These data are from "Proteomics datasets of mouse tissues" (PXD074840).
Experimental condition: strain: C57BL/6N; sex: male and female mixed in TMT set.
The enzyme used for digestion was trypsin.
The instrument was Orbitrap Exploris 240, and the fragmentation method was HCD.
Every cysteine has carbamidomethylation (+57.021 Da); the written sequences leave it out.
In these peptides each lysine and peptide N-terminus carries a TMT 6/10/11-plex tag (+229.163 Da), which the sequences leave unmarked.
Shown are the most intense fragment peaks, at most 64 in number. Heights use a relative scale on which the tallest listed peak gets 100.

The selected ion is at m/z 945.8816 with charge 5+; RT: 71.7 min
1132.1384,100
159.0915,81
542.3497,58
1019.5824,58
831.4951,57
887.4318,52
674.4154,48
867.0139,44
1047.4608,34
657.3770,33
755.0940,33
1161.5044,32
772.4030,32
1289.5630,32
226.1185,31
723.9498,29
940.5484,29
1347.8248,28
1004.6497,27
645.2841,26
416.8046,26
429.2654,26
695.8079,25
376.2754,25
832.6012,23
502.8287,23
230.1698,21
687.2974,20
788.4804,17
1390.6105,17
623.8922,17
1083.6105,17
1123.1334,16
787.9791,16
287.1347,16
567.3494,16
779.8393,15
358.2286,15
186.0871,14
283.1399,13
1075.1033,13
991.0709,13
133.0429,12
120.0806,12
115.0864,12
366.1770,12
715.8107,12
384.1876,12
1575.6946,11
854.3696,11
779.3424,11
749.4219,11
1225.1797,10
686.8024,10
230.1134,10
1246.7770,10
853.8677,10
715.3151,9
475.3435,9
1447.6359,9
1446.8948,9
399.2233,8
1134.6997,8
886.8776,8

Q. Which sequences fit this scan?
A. QAIDDDCNQTGQMTAGLLDWPQGTFASQVTLEGDKVK (confident)

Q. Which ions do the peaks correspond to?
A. 376.2754 = y_1, 475.3435 = y_2, 832.6012 = y_3, 416.8046 = y_3 2+, 1004.6497 = y_5, 502.8287 = y_5 2+, 567.3494 = y_6 2+, 1246.7770 = y_7, 623.8922 = y_7 2+, 1347.8248 = y_8, 674.4154 = y_8 2+, 1446.8948 = y_9, 723.9498 = y_9 2+, 787.9791 = y_10 2+, 831.4951 = y_11 2+, 867.0139 = y_12 2+, 940.5484 = y_13 2+, 991.0709 = y_14 2+, 1019.5824 = y_15 2+, 1083.6105 = y_16 2+, 1132.1384 = y_17 2+, 755.0940 = y_17 3+, 1225.1797 = y_18 2+, 358.2286 = b_1, 429.2654 = b_2, 542.3497 = b_3, 657.3770 = b_4, 772.4030 = b_5, 887.4318 = b_6, 1047.4608 = b_7, 1161.5044 = b_8, 1289.5630 = b_9, 1390.6105 = b_10, 1447.6359 = b_11, 1575.6946 = b_12, 1075.1033 = y_16-NH3 2+, 1123.1334 = y_17-H2O 2+, 186.0871 = int. GQ, 226.1185 = int. PQ, 230.1134 = int. QT, 283.1399 = int. PQG, 287.1347 = int. QTG, 384.1876 = int. PQGT, 399.2233 = int. GLLD, 120.0806 = imm F, 133.0429 = imm C(cam), 159.0915 = imm W, 230.1698 = tag ion, 788.4804 = y_10 2+ iso1

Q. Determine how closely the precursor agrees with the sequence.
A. Calculation gives m/z 945.8807, hence an error of +1.0 ppm.

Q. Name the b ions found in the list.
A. b1, b2, b3, b4, b5, b6, b7, b8, b9, b10, b11 and b12.

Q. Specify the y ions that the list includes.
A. y1, y2, y3, y5, y6, y7, y8, y9, y10, y11, y12, y13, y14, y15, y16, y17 and y18.